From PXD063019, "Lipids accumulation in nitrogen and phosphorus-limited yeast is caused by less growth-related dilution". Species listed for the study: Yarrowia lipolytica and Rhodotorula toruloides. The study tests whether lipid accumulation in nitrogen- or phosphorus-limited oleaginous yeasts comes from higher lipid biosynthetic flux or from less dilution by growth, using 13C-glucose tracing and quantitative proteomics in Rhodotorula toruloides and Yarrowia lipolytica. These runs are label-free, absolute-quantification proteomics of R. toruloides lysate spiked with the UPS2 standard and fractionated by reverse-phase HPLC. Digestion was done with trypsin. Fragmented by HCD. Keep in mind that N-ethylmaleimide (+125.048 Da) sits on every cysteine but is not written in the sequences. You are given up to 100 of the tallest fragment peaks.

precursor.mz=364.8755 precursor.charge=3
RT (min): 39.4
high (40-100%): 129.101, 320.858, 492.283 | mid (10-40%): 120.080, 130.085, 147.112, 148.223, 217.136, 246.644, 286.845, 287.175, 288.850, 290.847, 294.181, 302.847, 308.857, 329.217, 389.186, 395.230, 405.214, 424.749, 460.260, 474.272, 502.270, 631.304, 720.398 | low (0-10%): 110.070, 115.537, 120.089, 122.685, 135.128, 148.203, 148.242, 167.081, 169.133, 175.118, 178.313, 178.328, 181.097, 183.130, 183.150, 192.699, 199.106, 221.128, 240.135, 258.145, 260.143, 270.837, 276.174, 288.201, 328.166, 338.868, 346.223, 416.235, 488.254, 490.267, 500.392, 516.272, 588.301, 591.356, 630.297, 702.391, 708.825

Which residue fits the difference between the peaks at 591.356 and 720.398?
The residue mass of glutamate (E) is 129.043, which matches the gap of 129.042.

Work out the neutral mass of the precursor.
Evaluating 3 × (m/z − 1.00728) gives 1091.605 Da.

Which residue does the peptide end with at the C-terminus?
Lysine (K).

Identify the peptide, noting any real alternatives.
{"IMKEVPTFK": "high, 99%"}

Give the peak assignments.
129.101 [y1-H2O]; 492.283 [y4]; 246.644 [y4²⁺]; 287.175 [y5-H2O²⁺]; 395.230 [y3]; 147.112 [y1]; 294.181 [y2]; 120.080 [immonium F]; 502.270 [b4]; 217.136 [a2]; 720.398 [y6]; 474.272 [y4-H2O]; 424.749 [y7²⁺]; 130.085 [y1-NH3]; 389.186 [internal MKE]; 488.254 [internal MKEV]; 490.267 [y8²⁺]; 702.391 [y6-H2O]; 591.356 [y5]; 416.235 [y7-NH3²⁺]

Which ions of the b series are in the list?
b4.